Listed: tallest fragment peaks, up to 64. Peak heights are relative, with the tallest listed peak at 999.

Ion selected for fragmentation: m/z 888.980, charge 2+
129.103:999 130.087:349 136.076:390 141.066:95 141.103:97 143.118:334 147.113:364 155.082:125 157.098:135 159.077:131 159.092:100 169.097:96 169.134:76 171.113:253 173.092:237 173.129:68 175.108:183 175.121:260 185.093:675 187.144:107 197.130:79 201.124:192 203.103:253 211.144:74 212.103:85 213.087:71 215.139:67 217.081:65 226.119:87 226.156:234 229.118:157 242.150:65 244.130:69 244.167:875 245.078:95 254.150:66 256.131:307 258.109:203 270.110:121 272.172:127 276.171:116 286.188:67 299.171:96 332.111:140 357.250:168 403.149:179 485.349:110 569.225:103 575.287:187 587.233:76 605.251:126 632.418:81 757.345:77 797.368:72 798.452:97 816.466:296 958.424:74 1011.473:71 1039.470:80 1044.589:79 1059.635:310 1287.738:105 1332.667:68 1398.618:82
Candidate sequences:
1) TTATDDIGLQEFKLPK [99%]
Modifications: none | Theoretical neutral mass: 1775.9305 Da | Bonds covered: 9 of 15 | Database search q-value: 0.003 | Species: Kuenenia stuttgartiensis | Precursor neutral mass: 1775.945 Da | Order not fixed by the main ion series: A3-D5, G8-E11
Labelled peaks: 129.103 -> y1-18, 244.167 -> y2, 185.093 -> b2-18, 147.113 -> y1, 130.087 -> y1-17, 1059.635 -> y9, 256.131 -> b3-18, 203.103 -> b2, 226.156 -> y2-18, 175.108 -> a2, 403.149 -> internal ATDD, 357.250 -> y3, 332.111 -> internal TDD, 605.251 -> b6, 485.349 -> y4, 1287.738 -> y11, 299.171 -> internal GLQ, 632.418 -> y5, 757.345 -> b8-18, 587.233 -> b6-18

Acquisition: The study's record names Candidatus Kuenenia stuttgartensis and Candidatus Brocadia sapporoensis. Bead-beating lysis, TCA precipitation, reduction/alkylation, trypsin digestion, HLB desalting, optional ZIC glycopeptide enrichment or in-gel digestion; nanoLC C18 on Q Exactive Plus, DDA top10 (MS2 17K or 140K resolution). The sample: material: enrichment culture biomass. The protease used was trypsin. The fragmentation method was HCD.